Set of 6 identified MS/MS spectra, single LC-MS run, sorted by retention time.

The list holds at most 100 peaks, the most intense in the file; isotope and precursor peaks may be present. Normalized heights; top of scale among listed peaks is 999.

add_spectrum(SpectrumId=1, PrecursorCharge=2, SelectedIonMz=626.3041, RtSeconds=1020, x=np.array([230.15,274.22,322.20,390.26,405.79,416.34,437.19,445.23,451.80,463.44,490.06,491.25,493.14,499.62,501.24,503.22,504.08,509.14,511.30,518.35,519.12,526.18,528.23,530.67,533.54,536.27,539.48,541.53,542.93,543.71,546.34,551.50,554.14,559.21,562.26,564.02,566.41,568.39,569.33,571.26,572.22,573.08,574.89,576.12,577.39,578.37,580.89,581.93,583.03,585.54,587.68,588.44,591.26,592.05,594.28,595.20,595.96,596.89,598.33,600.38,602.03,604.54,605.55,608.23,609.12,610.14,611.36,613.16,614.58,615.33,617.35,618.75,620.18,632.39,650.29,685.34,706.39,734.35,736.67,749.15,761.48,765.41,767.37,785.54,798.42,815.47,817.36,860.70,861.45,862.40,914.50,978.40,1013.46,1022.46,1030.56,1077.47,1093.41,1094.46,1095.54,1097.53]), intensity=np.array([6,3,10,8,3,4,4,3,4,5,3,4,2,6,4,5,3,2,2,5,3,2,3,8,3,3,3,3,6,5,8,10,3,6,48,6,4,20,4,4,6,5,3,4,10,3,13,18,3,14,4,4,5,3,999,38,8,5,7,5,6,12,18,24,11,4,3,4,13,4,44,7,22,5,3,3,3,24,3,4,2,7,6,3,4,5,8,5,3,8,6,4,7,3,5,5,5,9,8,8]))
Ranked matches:
- [+229.1629]-C[+57.0215]TENPM[+15.9949]VR: 90%
Modifications: a TMT 6/10/11-plex tag on the N-terminus, carbamidomethylation on C1 and oxidation on M6
Stretches of unproven order: C1-E3, P5-R8
Peak annotations:
m/z 620.18: b(3)
m/z 734.35: b(4)
m/z 617.35: precursor-H2O(2+)

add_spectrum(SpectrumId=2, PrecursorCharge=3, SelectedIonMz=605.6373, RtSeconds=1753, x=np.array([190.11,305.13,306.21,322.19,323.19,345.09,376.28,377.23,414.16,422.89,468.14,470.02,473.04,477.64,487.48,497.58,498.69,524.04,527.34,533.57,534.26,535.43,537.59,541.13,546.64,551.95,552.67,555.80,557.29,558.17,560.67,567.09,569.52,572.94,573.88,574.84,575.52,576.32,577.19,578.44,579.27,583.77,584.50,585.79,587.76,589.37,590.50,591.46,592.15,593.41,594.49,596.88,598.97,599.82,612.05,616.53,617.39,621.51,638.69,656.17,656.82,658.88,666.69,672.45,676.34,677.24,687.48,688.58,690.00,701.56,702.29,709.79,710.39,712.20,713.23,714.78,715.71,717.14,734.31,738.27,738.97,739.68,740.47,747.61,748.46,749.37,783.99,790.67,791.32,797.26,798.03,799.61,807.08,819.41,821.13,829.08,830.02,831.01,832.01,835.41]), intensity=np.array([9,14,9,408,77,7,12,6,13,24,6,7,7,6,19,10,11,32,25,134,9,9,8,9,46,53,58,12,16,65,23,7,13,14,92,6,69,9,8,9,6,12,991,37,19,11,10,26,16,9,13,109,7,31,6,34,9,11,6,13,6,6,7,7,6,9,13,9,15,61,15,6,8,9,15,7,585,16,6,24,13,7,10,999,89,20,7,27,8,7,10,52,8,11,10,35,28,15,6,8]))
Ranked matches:
- [+229.1629]-K[+229.1629]QEEEEM[+15.9949]DFR: 98%
Modifications: a TMT 6/10/11-plex tag on the N-terminus, a TMT 6/10/11-plex tag on K1 and oxidation on M7
Stretches of unproven order: K1-Q2, M7-D8, F9-R10
Peak annotations:
m/z 322.19: y(2)
m/z 584.50: y(4)
m/z 715.71: b(2)
m/z 422.89: b(3)(2+)
m/z 551.95: b(5)(2+)
m/z 616.53: b(6)(2+)
m/z 747.61: b(8)(2+)

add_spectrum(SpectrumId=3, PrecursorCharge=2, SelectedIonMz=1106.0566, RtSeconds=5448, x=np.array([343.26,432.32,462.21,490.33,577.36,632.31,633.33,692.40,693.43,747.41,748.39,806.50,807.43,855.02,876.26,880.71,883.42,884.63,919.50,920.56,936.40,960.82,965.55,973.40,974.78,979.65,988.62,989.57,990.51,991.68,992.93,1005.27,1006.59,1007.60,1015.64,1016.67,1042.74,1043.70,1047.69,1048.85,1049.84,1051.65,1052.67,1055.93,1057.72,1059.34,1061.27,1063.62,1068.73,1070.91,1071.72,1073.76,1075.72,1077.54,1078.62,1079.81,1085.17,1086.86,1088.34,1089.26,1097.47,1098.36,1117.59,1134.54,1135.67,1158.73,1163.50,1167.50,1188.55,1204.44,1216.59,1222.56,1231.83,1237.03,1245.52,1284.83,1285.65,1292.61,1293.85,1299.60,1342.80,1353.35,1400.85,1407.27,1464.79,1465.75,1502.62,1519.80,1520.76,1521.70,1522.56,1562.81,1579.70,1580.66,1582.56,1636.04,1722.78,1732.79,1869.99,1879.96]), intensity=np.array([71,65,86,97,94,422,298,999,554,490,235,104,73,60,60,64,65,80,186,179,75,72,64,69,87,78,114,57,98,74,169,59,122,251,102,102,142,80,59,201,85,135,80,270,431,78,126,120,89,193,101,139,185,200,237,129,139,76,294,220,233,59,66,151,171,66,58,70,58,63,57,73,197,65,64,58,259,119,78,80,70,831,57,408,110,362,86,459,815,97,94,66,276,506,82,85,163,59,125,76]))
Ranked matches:
- [+229.1629]-LFSDGGLSQSQDDSIVGTR: 99%
Modifications: a TMT 6/10/11-plex tag on the N-terminus
Stretches of unproven order: Q11-D12, S14-I15, V16-R19
Peak annotations:
m/z 432.32: y(4)
m/z 632.31: y(6)
m/z 747.41: y(7)
m/z 990.51: y(9)
m/z 1077.54: y(10)
m/z 1292.61: y(12)
m/z 1519.80: y(15)
m/z 343.26: b(1)
m/z 490.33: b(2)
m/z 577.36: b(3)
m/z 692.40: b(4)
m/z 806.50: b(6)
m/z 919.50: b(7)
m/z 1006.59: b(8)
m/z 1134.54: b(9)
m/z 1464.79: b(12)
m/z 1579.70: b(13)
m/z 973.40: y(9)-NH3
m/z 1188.55: y(11)-NH3
m/z 988.62: b(8)-H2O
m/z 1117.59: b(9)-NH3
m/z 1562.81: b(13)-NH3
m/z 462.21: a(2)
m/z 693.43: b(4)+i
m/z 748.39: y(7)+i
m/z 991.68: y(9)+i

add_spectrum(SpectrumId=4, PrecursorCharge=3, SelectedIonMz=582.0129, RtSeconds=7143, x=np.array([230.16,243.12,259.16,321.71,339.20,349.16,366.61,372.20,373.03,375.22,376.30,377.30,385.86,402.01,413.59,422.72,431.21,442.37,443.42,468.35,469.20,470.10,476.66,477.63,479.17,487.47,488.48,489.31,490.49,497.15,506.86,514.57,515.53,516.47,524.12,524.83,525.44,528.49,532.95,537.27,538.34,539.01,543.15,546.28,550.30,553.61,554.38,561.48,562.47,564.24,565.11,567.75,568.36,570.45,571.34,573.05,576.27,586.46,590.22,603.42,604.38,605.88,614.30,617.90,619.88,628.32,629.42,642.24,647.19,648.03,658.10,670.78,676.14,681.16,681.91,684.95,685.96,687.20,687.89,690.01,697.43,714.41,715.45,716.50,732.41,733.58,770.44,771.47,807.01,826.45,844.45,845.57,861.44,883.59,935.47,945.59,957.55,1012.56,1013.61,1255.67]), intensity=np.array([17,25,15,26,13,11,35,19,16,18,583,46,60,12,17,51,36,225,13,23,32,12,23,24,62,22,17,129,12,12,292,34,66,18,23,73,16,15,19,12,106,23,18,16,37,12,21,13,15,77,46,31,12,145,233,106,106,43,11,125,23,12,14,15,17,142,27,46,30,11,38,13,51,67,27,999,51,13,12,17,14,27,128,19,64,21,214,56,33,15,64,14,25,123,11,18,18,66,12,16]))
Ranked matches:
- [+229.1629]-LDIAQLEENLK[+229.1629]: 99%
Modifications: a TMT 6/10/11-plex tag on the N-terminus and a TMT 6/10/11-plex tag on K11
Stretches of unproven order: L1-A4
Peak annotations:
m/z 376.30: y(1)
m/z 489.31: y(2)
m/z 603.42: y(3)
m/z 732.41: y(4)
m/z 861.44: y(5)
m/z 431.21: y(5)(2+)
m/z 642.24: b(4)
m/z 770.44: b(5)
m/z 385.86: b(5)(2+)
m/z 883.59: b(6)
m/z 442.37: b(6)(2+)
m/z 1012.56: b(7)
m/z 506.86: b(7)(2+)
m/z 628.32: b(9)(2+)
m/z 684.95: b(10)(2+)
m/z 714.41: y(4)-H2O
m/z 715.45: y(4)-NH3
m/z 844.45: y(5)-NH3
m/z 571.34: b(3) or b(8)(2+)
m/z 576.27: precursor-H2O(3+)
m/z 377.30: y(1)+i
m/z 490.49: y(2)+i
m/z 604.38: y(3)+i
m/z 716.50: y(4)-NH3+i
m/z 733.58: y(4)+i
m/z 771.47: b(5)+i
m/z 845.57: y(5)-NH3+i
m/z 1013.61: b(7)+i

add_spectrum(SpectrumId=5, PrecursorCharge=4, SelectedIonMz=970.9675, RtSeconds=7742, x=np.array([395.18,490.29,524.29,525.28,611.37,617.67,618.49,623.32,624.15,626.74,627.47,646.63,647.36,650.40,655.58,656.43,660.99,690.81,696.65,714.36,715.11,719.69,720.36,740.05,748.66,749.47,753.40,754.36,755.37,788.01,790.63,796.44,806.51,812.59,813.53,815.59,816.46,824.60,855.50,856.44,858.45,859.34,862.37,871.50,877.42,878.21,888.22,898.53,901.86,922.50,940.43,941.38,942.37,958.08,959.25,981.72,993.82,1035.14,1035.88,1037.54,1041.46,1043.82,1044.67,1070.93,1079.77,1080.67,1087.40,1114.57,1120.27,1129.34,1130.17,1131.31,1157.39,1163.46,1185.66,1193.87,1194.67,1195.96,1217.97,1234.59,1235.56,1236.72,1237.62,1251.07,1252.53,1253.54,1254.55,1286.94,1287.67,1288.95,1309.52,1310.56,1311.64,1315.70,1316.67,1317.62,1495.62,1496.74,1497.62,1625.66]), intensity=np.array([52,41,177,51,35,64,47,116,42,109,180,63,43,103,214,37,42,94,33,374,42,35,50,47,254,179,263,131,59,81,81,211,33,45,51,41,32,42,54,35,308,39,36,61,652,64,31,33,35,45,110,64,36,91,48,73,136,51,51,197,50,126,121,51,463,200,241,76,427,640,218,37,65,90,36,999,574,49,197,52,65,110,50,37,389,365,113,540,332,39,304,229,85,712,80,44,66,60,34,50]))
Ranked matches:
- [+229.1629]-SEVFYPGETVVHGPGEATAVEWGPNTWMVEYGR: 99%
Modifications: a TMT 6/10/11-plex tag on the N-terminus
Stretches of unproven order: S1-Y5, P6-H12, G13-E16, P24-N25, W27-M28, Y31-R33
Peak annotations:
m/z 395.18: y(3)
m/z 524.29: y(4)
m/z 623.32: y(5)
m/z 940.43: y(7)
m/z 1041.46: y(8)
m/z 1252.53: y(10)
m/z 626.74: y(10)(2+)
m/z 1309.52: y(11)
m/z 655.58: y(11)(2+)
m/z 1495.62: y(12)
m/z 748.66: y(12)(2+)
m/z 855.50: b(5)
m/z 788.01: b(12)(2+)
m/z 958.08: b(16)(2+)
m/z 993.82: b(17)(2+)
m/z 1043.82: b(18)(2+)
m/z 1079.77: b(19)(2+)
m/z 1129.34: b(20)(2+)
m/z 1193.87: b(21)(2+)
m/z 1286.94: b(22)(2+)
m/z 922.50: y(7)-H2O
m/z 1234.59: y(10)-H2O
m/z 1235.56: y(10)-NH3
m/z 1120.27: b(20)-H2O(2+)
m/z 525.28: y(4)+i
m/z 624.15: y(5)+i
m/z 856.44: b(5)+i
m/z 941.38: y(7)+i
m/z 1253.54: y(10)+i
m/z 1310.56: y(11)+i
m/z 1496.74: y(12)+i

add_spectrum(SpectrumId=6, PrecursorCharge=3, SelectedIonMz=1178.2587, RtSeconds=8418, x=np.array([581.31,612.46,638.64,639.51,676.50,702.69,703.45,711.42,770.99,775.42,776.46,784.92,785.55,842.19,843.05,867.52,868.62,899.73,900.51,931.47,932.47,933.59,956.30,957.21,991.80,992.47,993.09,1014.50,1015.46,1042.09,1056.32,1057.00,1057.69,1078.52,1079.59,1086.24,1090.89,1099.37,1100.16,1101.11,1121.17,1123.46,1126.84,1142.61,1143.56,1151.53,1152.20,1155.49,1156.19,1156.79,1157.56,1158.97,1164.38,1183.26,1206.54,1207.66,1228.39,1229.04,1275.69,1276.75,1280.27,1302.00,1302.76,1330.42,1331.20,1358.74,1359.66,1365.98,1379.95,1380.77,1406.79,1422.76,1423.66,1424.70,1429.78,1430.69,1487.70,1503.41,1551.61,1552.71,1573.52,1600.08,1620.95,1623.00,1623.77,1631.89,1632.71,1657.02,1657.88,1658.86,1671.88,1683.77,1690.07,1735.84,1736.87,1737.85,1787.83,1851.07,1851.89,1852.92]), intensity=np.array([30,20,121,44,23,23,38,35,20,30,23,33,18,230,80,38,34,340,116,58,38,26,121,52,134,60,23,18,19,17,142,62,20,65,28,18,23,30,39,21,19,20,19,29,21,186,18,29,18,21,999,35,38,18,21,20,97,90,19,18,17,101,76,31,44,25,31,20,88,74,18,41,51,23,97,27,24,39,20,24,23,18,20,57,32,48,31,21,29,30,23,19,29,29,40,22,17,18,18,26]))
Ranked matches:
- [+229.1629]-MLSELK[+229.1629]DEYDDLAESEQFGVVM[+15.9949]GTVPR: 99%
Modifications: a TMT 6/10/11-plex tag on the N-terminus, a TMT 6/10/11-plex tag on K6 and oxidation on M22
Stretches of unproven order: M1-D7, E8-D10, S15-E16, G19-V20, M22-R27
Peak annotations:
m/z 676.50: y(6)
m/z 931.47: y(9)
m/z 1078.52: y(10)
m/z 1206.54: y(11)
m/z 1422.76: y(13)
m/z 1551.61: y(14)
m/z 1735.84: y(16)
m/z 638.64: b(7)(2+)
m/z 842.19: b(10)(2+)
m/z 899.73: b(11)(2+)
m/z 956.30: b(12)(2+)
m/z 1228.39: b(17)(2+)
m/z 1302.00: b(18)(2+)
m/z 1379.95: b(20)(2+)
m/z 991.80: b(13)(2+) or y(24)(3+)
m/z 932.47: y(9)+i
m/z 1079.59: y(10)+i
m/z 1207.66: y(11)+i
m/z 1552.71: y(14)+i

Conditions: The biological material was derived from Homo sapiens. Recorded for this sample: fraction: 5. Digestion was done with trypsin. Fragmentation was carried out by CID, with Orbitrap Fusion Lumos as the instrument. The fragment scans are low resolution (about ±0.5 m/z).